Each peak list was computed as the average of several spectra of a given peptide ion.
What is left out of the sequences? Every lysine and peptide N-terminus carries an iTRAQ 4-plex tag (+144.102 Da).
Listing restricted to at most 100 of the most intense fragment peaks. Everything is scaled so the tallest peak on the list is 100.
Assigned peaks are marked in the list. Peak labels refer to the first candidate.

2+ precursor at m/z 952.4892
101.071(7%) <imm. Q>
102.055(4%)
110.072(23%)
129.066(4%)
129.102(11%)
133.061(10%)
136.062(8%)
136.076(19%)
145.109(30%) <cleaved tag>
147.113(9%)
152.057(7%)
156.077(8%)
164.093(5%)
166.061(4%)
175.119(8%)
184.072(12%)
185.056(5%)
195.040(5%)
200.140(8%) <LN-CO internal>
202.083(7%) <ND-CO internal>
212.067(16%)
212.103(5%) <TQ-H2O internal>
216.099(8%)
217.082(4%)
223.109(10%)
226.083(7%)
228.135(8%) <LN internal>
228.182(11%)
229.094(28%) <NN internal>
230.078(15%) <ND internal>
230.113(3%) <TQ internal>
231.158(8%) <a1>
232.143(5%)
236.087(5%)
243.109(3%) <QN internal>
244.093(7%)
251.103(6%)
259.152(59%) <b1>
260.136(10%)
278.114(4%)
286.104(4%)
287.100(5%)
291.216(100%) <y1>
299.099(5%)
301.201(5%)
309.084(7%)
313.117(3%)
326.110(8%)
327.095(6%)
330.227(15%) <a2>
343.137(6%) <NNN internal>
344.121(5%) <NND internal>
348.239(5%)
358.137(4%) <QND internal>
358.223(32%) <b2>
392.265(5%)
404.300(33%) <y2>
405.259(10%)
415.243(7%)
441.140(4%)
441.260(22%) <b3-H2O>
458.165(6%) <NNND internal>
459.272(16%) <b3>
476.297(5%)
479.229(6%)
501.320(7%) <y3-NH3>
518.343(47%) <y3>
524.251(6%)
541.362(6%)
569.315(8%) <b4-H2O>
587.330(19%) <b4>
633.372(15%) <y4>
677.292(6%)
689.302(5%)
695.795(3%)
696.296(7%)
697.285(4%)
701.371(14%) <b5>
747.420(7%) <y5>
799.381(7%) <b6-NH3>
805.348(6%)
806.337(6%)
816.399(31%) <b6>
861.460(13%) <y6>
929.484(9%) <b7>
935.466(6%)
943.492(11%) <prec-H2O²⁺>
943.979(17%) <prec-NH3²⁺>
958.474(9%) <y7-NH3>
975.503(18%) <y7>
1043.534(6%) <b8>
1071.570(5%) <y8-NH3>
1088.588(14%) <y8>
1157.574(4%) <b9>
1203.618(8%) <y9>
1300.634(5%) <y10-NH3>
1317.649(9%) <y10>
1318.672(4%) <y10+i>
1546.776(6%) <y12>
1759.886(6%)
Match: NVTQNDLNNNDNIK
ID confidence: 99%
Formula: C72[13C]6H130N24[15N]2O29; Theoretical neutral mass: 1902.9639 Da; Bonds covered: 13 of 13

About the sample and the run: The sample material stems from Plasmodium falciparum. Fragmentation used: HCD.